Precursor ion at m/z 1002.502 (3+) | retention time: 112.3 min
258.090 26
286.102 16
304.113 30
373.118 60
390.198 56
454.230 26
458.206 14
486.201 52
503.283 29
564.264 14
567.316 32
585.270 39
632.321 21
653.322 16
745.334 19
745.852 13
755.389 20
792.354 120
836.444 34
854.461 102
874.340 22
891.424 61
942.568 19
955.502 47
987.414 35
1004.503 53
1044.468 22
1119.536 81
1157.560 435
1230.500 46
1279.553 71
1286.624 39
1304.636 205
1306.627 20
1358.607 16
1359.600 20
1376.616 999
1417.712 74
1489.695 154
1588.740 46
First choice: LPEVQSTVTSDFLVLPC(cam)DLVC(cam)ELGADK 0.99
Molecular formula: C131H213N31O45S2
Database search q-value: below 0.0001
From protein: Mannose-1-phosphate guanyltransferase (SMACR_07787, A0A8S8ZMK7)
Taxon: Sordaria macrospora
Precursor neutral mass: 3004.484 Da
Stretches of unproven order: L1-Q5, S6-T7, S10-D11, G24-K27
Ions assigned: 390.198 [y4] | 503.283 [y5] | 632.321 [y6] | 792.354 [y7] | 891.424 [y8] | 1004.503 [y9] | 1119.536 [y10] | 1279.553 [y11] | 1376.616 [y12] | 1489.695 [y13] | 1588.740 [y14] | 567.316 [b5] | 755.389 [b7] | 854.461 [b8] | 955.502 [b9] | 1157.560 [b11] | 1304.636 [b12] | 1417.712 [b13] | 1358.607 [y12-H2O] | 1359.600 [y12-NH3] | 836.444 [b8-H2O] | 1286.624 [b12-H2O] | 258.090 [int. PC(cam)] | 286.102 [int. TSD-H2O] | 304.113 [int. TSD] | 373.118 [int. PC(cam)D] | 454.230 [int. PEVQ] | 486.201 [int. LPC(cam)D] | 585.270 [int. PC(cam)DLV]

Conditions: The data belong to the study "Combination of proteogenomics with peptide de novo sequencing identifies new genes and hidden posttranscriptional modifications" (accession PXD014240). Taxonomy: Sordaria macrospora. Conditions of this sample: strain: R19027 (wild type); genotype: wild type; genome: PRJNA391581; material: mycelium; time: 7 days; medium: BMM liquid medium; method: trypsin digestion, pH 8. The digesting enzyme was trypsin.